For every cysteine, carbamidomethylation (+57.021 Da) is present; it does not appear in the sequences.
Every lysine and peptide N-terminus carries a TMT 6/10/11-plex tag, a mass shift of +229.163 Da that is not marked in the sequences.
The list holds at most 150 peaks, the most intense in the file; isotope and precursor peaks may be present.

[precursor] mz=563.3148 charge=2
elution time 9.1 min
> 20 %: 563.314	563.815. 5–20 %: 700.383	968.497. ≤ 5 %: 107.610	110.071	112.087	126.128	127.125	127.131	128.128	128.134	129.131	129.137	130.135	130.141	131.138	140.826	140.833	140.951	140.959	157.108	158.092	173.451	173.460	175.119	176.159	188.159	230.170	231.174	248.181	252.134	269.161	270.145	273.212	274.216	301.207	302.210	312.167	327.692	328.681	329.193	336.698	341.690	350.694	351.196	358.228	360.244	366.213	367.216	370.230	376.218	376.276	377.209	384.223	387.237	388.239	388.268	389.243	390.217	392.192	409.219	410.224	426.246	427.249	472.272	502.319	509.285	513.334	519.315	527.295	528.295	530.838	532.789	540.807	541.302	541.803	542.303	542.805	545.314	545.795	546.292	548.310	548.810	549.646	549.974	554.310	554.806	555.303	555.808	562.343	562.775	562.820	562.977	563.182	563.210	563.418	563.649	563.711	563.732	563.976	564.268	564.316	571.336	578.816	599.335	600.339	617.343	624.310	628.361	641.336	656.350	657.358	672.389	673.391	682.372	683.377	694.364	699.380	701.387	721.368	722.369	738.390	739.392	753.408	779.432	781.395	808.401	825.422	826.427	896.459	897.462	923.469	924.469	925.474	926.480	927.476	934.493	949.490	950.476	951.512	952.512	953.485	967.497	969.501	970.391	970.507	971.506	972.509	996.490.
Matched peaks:
175.119: y1 +R
329.193: y3 +PG
426.246: y4 +P
527.295: y5 +T
641.336: y6 +N
738.390: y7 +P
825.422: y8 +S
301.207: b1 +A
388.239: b2 +S
599.335: b4 +PN
700.383: b5 +T
951.512: b8 +PPG
157.108: y1-H2O
158.092: y1-NH3
312.167: y3-NH3
409.219: y4-NH3
509.285: y5-H2O
624.310: y6-NH3
721.368: y7-NH3
808.401: y8-NH3
370.230: b2-H2O
682.372: b5-H2O
779.432: b6-H2O
273.212: a1
360.244: a2
571.336: a4
672.389: a5
554.310: precursor-H2O++
563.314: precursor++
252.134: int(PPG)
112.087: immonium R-NH3
230.170: cleaved tag
126.128: tag reporter
127.125: tag reporter
127.131: tag reporter
128.128: tag reporter
128.134: tag reporter
129.131: tag reporter
129.137: tag reporter
130.135: tag reporter
130.141: tag reporter
131.138: tag reporter
231.174: cleaved tag M+1
274.216: a1 M+1
302.210: b1 M+1
389.243: b2 M+1
410.224: y4-NH3 M+1
427.249: y4 M+1
528.295: y5 M+1
600.339: b4 M+1
673.391: a5 M+1
683.377: b5-H2O M+1
701.387: b5 M+1
722.369: y7-NH3 M+1
739.392: y7 M+1
826.427: y8 M+1
952.512: b8 M+1
Proposed peptides: {"ASPNTPPGR": 0.99}
Modifications: only the fixed ones
Formula: C45[13C]4H81N14[15N]O15
Cleavages seen: 7 of 8
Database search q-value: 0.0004
Protein match: Stalled ribosome sensor GCN1 (GCN1, Q92616)
Measured neutral mass: 1124.615 Da

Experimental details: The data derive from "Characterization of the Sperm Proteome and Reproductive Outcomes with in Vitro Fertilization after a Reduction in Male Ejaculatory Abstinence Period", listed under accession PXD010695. Material from Homo sapiens was analysed. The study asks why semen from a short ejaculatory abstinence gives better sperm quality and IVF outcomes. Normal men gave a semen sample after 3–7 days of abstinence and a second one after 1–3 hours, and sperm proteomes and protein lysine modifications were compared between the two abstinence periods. The sample: material: sperm from semen; clinical group: normal. The protease used was trypsin. Instrument: Orbitrap Fusion (fragmentation by HCD).